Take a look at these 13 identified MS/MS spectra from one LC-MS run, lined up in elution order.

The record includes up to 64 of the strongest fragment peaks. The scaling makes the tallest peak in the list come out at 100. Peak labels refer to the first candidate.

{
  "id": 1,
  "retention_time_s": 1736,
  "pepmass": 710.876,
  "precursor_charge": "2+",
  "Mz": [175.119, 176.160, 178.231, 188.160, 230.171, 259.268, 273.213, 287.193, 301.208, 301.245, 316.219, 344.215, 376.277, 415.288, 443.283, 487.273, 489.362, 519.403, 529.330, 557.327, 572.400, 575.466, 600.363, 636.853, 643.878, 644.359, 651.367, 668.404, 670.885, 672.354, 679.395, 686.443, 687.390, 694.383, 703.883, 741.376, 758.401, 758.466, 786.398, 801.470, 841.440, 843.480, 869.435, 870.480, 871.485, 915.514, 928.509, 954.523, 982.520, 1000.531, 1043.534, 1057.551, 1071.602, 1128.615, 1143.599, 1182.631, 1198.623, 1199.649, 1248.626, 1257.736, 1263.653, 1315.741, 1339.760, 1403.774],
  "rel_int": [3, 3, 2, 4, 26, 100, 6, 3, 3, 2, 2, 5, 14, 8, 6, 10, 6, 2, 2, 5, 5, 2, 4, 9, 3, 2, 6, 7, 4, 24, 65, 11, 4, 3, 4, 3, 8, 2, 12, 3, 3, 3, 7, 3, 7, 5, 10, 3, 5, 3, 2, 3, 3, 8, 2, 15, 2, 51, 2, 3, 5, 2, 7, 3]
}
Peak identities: y1 +R 175.119, b1 +[TMT6plex]-A 301.208, b3 +AD 487.273, b4 +I 600.363, b5 +S 687.390, b7 +VG 843.480, y8-CH4SO 870.480, b10-CH4SO 1182.631, a1 273.213, cleaved tag 230.171
Interpretation: [TMT6plex]-AADISVGM[Oxidation]QQR (confidence 0.90)
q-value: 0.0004
Apparently also in the isolation window: [TMT6plex]-GGVNDNM[Oxidation]IK[TMT6plex] (2+, m/z 711.39): b2 344.215, y1 376.277, b3 443.283, y2 489.362, b4 557.327, b5 672.354, b6 786.398

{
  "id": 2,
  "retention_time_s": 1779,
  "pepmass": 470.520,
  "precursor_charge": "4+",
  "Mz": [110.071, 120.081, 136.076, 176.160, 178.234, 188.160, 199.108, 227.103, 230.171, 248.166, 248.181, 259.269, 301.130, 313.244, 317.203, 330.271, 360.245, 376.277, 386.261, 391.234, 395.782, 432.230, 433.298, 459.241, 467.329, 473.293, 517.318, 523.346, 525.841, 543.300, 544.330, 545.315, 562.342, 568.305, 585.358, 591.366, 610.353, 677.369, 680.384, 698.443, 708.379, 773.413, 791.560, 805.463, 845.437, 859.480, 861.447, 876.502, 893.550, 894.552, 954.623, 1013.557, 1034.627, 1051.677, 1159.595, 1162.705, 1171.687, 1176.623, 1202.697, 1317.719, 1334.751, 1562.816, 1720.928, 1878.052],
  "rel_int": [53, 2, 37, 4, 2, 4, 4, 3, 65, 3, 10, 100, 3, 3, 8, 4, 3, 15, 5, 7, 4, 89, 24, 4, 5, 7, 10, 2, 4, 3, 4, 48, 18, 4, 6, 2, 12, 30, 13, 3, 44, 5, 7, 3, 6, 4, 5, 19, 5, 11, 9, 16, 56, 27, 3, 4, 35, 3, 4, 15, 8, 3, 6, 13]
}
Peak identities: y1 +K[TMT6plex] 376.277, y2 +G 433.298, y3 +E 562.342, y4 +D 677.369, y5 +K[TMT6plex] 1034.627, y6 +H 1171.687, y6^3 391.234, y7 +Y 1334.751, b1 +[TMT6plex]-S 317.203, b2 +D 432.230, b3 +I 545.315, b4 +Y 708.379, b5 +H 845.437, b6 +K[TMT6plex] 1202.697, b7 +D 1317.719, y3-H2O 544.330, a3 517.318, a4 680.384, internal-YH 301.130, internal-K[TMT6plex]D 473.293, internal-HK[TMT6plex]D 610.353, internal-YHK[TMT6plex]D 773.413, immonium H 110.071, immonium Y 136.076, cleaved tag 230.171
Interpretation: [TMT6plex]-SDIYHK[TMT6plex]DEGK[TMT6plex] (confidence 0.99)
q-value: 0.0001

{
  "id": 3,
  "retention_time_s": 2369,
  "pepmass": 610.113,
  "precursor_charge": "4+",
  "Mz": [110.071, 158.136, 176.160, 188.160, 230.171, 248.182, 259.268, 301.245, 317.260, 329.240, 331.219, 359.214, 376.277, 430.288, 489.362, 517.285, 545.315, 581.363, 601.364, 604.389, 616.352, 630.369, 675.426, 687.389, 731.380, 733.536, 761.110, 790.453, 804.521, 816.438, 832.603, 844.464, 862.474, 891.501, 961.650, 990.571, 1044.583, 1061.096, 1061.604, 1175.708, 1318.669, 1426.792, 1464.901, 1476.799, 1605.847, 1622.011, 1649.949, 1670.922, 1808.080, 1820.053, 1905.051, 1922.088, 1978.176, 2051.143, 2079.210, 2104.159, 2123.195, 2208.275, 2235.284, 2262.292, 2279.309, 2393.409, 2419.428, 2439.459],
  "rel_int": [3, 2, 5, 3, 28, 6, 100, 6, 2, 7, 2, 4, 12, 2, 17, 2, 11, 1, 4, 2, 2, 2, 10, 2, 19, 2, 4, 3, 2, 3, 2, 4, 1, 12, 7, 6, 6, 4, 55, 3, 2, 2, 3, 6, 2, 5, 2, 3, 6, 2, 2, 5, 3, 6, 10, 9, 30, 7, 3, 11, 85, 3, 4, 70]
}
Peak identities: y1 +K[TMT6plex] 376.277, y2 +K[TMT6plex] 733.536, y3 +V 832.603, y4 +E 961.650, y8 1622.011, y10 +GE 1808.080, y12 +GI 1978.176, b1 +[TMT6plex]-E 359.214, b3 +TG 517.285, b4 +I 630.369, b5 +G 687.389, b6 +E 816.438, b10 1476.799, b11 +E 1605.847, a1 331.219, cleaved tag 230.171
Interpretation: [TMT6plex]-ETGIGESTK[TMT6plex]DEVK[TMT6plex]K[TMT6plex] (confidence 0.90)
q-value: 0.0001
Apparently also in the isolation window: [TMT6plex]-VTDADIK[TMT6plex] (2+, m/z 610.37): b2 430.288, y2 489.362, b3 545.315, y3 604.389, b4 616.352, y4 675.426, b5 731.380, y5 790.453, b6 844.464, y6 891.501

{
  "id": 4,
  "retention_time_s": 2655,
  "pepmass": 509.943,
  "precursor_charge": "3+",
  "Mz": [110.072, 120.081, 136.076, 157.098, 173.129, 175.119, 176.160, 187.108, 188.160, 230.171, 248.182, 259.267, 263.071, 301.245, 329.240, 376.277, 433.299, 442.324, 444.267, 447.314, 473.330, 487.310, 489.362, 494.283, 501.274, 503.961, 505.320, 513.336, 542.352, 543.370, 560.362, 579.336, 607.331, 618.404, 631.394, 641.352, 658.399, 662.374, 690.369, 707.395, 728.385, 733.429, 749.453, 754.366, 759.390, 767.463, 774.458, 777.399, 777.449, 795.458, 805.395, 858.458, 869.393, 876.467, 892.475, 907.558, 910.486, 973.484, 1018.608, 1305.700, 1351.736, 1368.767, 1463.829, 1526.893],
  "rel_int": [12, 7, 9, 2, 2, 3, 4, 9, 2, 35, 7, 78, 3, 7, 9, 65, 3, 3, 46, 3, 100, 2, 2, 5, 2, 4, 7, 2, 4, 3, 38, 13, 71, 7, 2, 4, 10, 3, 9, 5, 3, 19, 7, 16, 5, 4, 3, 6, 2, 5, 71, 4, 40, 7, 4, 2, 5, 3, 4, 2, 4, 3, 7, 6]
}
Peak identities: y1 +K[TMT6plex] 376.277, y2 +P 473.330, y3 +S 560.362, y5 +DV 774.458, b1 +[TMT6plex]-V 329.240, b2 +D 444.267, b3 +Y 607.331, b4 +M[Oxidation] 754.366, b5 +D 869.393, y3-H2O 542.352, b4-CH4SO 690.369, b5-CH4SO 805.395, a1 301.245, a3 579.336, internal-VS 187.108, internal-M[Oxidation]D 263.071, immonium Y 136.076, cleaved tag 230.171
Interpretation: [TMT6plex]-VDYM[Oxidation]DVSPK[TMT6plex] (confidence 0.99)
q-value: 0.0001

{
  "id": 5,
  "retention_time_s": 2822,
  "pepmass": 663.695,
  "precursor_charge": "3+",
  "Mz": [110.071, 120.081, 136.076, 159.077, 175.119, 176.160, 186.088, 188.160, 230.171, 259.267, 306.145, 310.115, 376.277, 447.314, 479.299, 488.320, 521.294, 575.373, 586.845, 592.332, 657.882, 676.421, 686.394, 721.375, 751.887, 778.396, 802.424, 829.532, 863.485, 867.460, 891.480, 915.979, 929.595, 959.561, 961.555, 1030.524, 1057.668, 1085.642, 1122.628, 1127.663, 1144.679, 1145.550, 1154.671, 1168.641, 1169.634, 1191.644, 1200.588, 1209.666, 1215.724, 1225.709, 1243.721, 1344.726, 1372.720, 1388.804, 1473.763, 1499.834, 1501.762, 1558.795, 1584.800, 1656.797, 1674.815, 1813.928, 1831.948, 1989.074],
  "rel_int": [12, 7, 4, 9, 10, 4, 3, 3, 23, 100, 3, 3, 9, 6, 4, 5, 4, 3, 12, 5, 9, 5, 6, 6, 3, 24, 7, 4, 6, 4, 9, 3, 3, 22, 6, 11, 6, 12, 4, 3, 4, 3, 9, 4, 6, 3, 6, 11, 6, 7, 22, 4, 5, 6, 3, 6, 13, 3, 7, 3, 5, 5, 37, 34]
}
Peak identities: y1 +R 175.119, y4 +TIV 488.320, y7 +SYE 867.460, y8 +Y 1030.524, y9 +D 1145.550, b4 959.561, b5 +Y 1122.628, b6 +S 1209.666, b7 +Y 1372.720, b8 +E 1501.762, b6-H2O 1191.644, b9-H2O 1584.800, a7 1344.726, a8 1473.763, precursor 1989.074, immonium Y 136.076, cleaved tag 230.171
Interpretation: [TMT6plex]-QK[TMT6plex]EDYSYETIVR (confidence 0.95)
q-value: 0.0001
Apparently also in the isolation window: [TMT6plex]-GYAAEGIHGDLTQAK[TMT6plex] (3+, m/z 663.70): y1 376.277, y2 447.314, b3 521.294, y3 575.373, b4 592.332, y4 676.421, b5 721.375, b6 778.396, b7 891.480, y7 961.555, b10 1200.588

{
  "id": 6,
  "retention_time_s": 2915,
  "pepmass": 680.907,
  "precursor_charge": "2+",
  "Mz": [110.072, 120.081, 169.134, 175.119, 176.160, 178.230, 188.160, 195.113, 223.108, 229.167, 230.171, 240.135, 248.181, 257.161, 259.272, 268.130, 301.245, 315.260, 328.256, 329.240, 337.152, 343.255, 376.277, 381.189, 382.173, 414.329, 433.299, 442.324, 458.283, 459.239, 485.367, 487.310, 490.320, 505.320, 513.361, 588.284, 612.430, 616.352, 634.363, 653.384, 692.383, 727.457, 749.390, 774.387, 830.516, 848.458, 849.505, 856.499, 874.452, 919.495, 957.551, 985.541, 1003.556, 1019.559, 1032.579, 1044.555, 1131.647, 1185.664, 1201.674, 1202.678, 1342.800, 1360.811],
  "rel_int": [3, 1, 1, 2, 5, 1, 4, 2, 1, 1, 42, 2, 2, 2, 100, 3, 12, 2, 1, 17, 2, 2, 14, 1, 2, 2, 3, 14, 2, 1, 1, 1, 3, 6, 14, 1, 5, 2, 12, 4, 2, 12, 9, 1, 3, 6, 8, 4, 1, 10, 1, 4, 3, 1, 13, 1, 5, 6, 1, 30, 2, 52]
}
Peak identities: y1 +K[TMT6plex] 376.277, y2 +E 505.320, y3 +E 634.363, y4 +D 749.390, y5 +V 848.458, y6 +A 919.495, y7 +L 1032.579, b1 +[TMT6plex]-V 329.240, b2 +L 442.324, b3 +A 513.361, b4 +V 612.430, b5 +D 727.457, b6 +E 856.499, b7 +E 985.541, y2-H2O 487.310, y3-H2O 616.352, a1 301.245, a2 414.329, a3 485.367, a7 957.551, precursor 1360.811, cleaved tag 230.171
Interpretation: [TMT6plex]-VLAVDEEK[TMT6plex] (confidence 0.99)
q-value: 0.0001

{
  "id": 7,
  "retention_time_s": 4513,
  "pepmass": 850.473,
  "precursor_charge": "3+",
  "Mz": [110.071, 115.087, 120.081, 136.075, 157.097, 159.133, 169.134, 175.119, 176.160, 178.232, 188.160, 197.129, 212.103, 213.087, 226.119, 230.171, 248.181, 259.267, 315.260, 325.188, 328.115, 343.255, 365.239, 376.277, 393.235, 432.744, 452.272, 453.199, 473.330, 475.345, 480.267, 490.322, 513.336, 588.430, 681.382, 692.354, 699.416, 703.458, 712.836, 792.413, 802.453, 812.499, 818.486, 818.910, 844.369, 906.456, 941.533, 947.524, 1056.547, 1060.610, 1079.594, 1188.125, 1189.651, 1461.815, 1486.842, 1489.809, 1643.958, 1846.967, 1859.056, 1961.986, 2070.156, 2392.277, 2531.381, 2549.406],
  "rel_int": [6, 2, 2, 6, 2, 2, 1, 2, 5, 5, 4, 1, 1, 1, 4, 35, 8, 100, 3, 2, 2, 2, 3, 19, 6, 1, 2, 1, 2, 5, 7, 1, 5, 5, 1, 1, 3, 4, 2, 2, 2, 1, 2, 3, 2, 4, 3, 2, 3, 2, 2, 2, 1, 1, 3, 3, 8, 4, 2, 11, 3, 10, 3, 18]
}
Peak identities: y1 +K[TMT6plex] 376.277, y2 +V 475.345, y3 +I 588.430, y4 +D 703.458, y5 +D 818.486, y6 +E 947.524, y7 +L 1060.610, y8 +E 1189.651, y10 +PK[TMT6plex] 1643.958, y12 +TN 1859.056, y14 +PN 2070.156, b1 +[TMT6plex]-Y 393.235, b2 +S 480.267, b5 +PNT 792.413, b6 +N 906.456, b9 +PK[TMT6plex]E 1489.809, b12 +LED 1846.967, b13 +D 1961.986, a1 365.239, a2 452.272, a9 1461.815, precursor 2549.406, immonium Y 136.075, cleaved tag 230.171
Interpretation: [TMT6plex]-YSPNTNPK[TMT6plex]ELEDDIVK[TMT6plex] (confidence 0.99)
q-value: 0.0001

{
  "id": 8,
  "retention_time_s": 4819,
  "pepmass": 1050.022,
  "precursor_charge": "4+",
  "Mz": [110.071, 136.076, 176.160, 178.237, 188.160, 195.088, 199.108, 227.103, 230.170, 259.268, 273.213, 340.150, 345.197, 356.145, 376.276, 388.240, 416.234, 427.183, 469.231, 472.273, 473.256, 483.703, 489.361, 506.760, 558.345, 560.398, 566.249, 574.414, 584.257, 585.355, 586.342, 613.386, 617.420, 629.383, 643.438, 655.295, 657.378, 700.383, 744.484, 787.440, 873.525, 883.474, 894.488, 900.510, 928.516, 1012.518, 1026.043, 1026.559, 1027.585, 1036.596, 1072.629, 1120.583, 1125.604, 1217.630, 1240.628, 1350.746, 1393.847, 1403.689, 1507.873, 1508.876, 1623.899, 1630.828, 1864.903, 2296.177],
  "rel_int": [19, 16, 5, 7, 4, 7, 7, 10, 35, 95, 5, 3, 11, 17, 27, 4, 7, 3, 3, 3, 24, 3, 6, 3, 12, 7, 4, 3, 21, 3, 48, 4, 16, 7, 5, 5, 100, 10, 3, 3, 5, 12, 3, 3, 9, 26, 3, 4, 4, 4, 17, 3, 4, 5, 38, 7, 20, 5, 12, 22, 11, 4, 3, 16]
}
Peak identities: y1 +K[TMT6plex] 376.276, y2 +I 489.361, y3 +A 560.398, b1 +[TMT6plex]-D 345.197, b2 +A 416.234, b3 +G 473.256, b4 +I 586.342, b5 +A 657.378, b7 +PE 883.474, b8 +E 1012.518, b9 +I 1125.604, b10 +D 1240.628, b11 +Y 1403.689, b13 +IN 1630.828, y4-CH4SO 643.438, y5-CH4SO 744.484, y6-CH4SO 873.525, y7-CH4SO 1036.596, y8-CH4SO 1393.847, y9-CH4SO 1508.876, a2 388.240, a4 558.345, a5 629.383, internal-HG 195.088, internal-PE-CO 199.108, internal-PE 227.103, internal-PEE 356.145, internal-APEE 427.183, internal-PEEI 469.231, internal-PEEID 584.257, immonium H 110.071, immonium Y 136.076, cleaved tag 230.170
Interpretation: [TMT6plex]-DAGIAPEEIDYINAHGTSTYYNDK[TMT6plex]YETM[Oxidation]AIK[TMT6plex] (confidence 0.90)
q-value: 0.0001

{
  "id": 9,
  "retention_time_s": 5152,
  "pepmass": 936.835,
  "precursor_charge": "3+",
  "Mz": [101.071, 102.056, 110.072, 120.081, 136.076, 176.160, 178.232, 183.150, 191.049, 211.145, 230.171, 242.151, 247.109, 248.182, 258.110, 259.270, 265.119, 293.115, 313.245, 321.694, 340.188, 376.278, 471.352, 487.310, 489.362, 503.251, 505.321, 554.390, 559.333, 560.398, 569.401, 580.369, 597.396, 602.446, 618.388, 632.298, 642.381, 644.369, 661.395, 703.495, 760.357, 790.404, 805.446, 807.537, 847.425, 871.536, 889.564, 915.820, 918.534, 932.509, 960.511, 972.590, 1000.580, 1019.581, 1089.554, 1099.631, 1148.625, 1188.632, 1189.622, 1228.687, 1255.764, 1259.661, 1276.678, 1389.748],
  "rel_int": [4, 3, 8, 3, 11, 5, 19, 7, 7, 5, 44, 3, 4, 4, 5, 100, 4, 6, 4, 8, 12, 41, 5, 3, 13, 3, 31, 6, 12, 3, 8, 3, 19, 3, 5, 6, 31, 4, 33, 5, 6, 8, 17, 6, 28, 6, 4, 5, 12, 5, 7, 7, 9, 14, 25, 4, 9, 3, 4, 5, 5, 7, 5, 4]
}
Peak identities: y1 +K[TMT6plex] 376.278, y2 +E 505.321, y3 +H 642.381, y3^2 321.694, y4 +Y 805.446, y5 +L 918.534, y6 +T 1019.581, y7 +E 1148.625, y8 +Q 1276.678, y9 +L 1389.748, y2-H2O 487.310, y8-NH3 1259.661, internal-PIE 340.188, internal-PIEY 503.251, internal-PIEYE 632.298, internal-PIEYEQ 760.357, immonium Q 101.071, immonium E 102.056, immonium H 110.072, immonium Y 136.076, cleaved tag 230.171
Interpretation: [Acetyl]-M[Oxidation]IK[TMT6plex]PIEYEQLQETLYHEK[TMT6plex] (confidence 0.99)
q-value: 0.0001

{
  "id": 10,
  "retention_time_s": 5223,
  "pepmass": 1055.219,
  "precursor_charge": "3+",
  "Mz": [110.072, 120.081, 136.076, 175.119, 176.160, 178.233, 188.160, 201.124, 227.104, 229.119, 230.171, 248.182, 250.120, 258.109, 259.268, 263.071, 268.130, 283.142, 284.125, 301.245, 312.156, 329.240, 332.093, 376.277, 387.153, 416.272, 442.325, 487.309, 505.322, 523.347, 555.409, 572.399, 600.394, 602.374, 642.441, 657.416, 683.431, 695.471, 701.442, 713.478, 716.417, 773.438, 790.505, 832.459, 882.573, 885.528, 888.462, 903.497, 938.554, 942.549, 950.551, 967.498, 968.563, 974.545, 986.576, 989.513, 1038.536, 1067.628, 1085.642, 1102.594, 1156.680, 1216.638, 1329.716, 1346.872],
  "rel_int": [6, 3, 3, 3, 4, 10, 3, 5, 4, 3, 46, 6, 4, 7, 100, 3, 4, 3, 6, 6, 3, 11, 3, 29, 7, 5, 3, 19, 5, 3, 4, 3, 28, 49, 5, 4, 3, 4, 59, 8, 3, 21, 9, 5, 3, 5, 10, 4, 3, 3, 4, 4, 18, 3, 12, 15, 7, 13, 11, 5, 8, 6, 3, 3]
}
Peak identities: y1 +K[TMT6plex] 376.277, y2 +E 505.322, y3 +P 602.374, y4 +N 716.417, y5 +G 773.438, y6 +D 888.462, y7 +T 989.513, y8 +L 1102.594, y9 +N 1216.638, y10 +L 1329.716, b1 +[TMT6plex]-V 329.240, b2 +S 416.272, b3 +A 487.309, b4 +L 600.394, b5 +T 701.442, b7 +PS 885.528, b8 +T 986.576, b9 +V 1085.642, b10 +A 1156.680, b5-H2O 683.431, b8-H2O 968.563, b9-H2O 1067.628, a1 301.245, a4 572.399, internal-TV 201.124, internal-PE 227.104, internal-DM[Oxidation] 263.071, cleaved tag 230.171
Interpretation: [TMT6plex]-VSALTPSTVASDM[Oxidation]SIELNLTDGNPEK[TMT6plex] (confidence 0.99)
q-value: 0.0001

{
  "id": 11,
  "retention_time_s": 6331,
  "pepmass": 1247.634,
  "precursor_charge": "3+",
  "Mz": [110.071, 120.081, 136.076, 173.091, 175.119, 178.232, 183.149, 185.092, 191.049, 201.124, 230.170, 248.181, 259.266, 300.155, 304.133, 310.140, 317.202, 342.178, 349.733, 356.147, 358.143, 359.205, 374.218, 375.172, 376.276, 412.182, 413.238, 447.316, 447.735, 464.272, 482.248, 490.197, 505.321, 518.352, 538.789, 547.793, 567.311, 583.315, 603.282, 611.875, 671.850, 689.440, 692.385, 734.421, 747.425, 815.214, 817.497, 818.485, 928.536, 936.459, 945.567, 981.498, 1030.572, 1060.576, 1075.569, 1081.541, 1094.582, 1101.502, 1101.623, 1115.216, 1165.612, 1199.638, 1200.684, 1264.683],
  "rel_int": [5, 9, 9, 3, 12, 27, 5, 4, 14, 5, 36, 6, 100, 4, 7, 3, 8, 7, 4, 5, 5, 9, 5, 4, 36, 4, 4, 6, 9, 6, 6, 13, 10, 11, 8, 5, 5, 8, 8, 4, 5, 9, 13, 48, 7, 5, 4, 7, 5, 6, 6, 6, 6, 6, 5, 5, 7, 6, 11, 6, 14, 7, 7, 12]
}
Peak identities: y1 +K[TMT6plex] 376.276, y2 +E 505.321, y4 +AL 689.440, y5 +E 818.485, y7 +EQ 1075.569, b1 +[TMT6plex]-S 317.202, b5 747.425, b7 +M[Oxidation]S 981.498, b8 +L 1094.582, b9 +A 1165.612, b10 +V 1264.683, y6-H2O 928.536, b9-CH4SO 1101.623, b10-CH4SO 1200.684, cleaved tag 230.170
Interpretation: [TMT6plex]-SIM[Oxidation]GLM[Oxidation]SLAVSTGTEVTLIAQGEDEQEALEK[TMT6plex] (confidence 0.90)
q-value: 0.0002

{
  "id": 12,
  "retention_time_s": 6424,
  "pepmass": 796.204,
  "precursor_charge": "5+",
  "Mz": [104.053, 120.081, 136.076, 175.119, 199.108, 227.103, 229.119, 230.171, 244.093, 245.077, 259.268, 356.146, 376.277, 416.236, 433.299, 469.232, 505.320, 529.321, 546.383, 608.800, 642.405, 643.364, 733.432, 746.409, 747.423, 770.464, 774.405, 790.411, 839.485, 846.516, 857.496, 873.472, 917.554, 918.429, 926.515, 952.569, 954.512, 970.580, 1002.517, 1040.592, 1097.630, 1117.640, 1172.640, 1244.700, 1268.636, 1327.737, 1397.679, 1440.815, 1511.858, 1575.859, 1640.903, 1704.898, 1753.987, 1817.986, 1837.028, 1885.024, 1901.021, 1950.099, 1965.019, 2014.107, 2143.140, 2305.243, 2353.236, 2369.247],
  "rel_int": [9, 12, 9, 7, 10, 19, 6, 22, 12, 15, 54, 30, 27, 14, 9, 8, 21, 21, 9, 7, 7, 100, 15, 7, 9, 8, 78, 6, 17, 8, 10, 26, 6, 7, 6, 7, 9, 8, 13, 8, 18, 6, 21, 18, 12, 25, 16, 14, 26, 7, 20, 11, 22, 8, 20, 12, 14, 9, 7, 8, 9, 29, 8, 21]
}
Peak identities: y1 +R 175.119, y7 1097.630, y8 +F 1244.700, y11 +AIM[Oxidation] 1575.859, y12 +E 1704.898, y13 +L 1817.986, y14 +M[Oxidation] 1965.019, b2 +[TMT6plex]-DA 416.236, b3 +I 529.321, b4 +N 643.364, b5 +M 774.405, b6 +V 873.472, b7 +E 1002.517, y9-CH4SO 1327.737, y10-CH4SO 1440.815, y11-CH4SO 1511.858, y12-CH4SO 1640.903, y13-CH4SO 1753.987, y14-CH4SO 1901.021, y15-CH4SO 2014.107, y16-CH4SO 2143.140, y18-CH4SO 2369.247, a5 746.409, internal-GAD 244.093, internal-PEE 356.146, internal-PEEI 469.232, immonium M 104.053, immonium F 120.081, cleaved tag 230.171
Interpretation: [TMT6plex]-DAINMVEAGADEVPEEIM[Oxidation]LEAIM[Oxidation]FGHEEIK[TMT6plex]R (confidence 0.90)
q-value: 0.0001

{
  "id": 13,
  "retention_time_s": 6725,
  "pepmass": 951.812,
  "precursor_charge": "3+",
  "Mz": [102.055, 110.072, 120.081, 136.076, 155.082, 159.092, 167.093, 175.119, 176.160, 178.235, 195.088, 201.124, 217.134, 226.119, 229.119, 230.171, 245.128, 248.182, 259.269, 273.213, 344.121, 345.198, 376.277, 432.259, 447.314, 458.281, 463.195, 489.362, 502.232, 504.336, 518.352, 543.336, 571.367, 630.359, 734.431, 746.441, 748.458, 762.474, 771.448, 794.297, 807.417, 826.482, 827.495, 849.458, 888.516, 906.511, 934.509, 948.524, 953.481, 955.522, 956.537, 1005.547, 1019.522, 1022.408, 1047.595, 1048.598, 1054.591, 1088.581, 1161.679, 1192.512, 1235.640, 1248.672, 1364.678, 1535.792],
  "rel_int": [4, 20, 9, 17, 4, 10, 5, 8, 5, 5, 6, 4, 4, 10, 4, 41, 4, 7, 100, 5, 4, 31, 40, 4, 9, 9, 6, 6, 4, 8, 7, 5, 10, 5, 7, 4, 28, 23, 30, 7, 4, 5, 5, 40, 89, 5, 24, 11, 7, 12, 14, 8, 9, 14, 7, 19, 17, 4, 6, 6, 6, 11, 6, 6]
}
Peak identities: y1 +R 175.119, b1 +[TMT6plex]-D 345.198, b2 +L 458.281, b3 +L 571.367, b4 +Y 734.431, b5 +D 849.458, b6 +V 948.524, b7 +G 1005.547, b9 +TE 1235.640, b10 +E 1364.678, y2-NH3 245.128, y6-CH4SO 630.359, y9-CH4SO 1019.522, b8-H2O 1088.581, immonium E 102.055, immonium H 110.072, immonium Y 136.076, cleaved tag 230.171
Interpretation: [TMT6plex]-DLLYDVGTEEIGHVEM[Oxidation]LATM[Oxidation]ISR (confidence 0.90)
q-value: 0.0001

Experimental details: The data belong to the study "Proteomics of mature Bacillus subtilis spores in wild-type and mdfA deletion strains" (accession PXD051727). The biological source of the sample is Bacillus subtilis PY79. Sample details: strain: PY79; material: mature spores; extract: high pH reversed-phase peptide fraction; fraction: 3. Peptides were produced with trypsin as the protease. MS instrument: Orbitrap Fusion.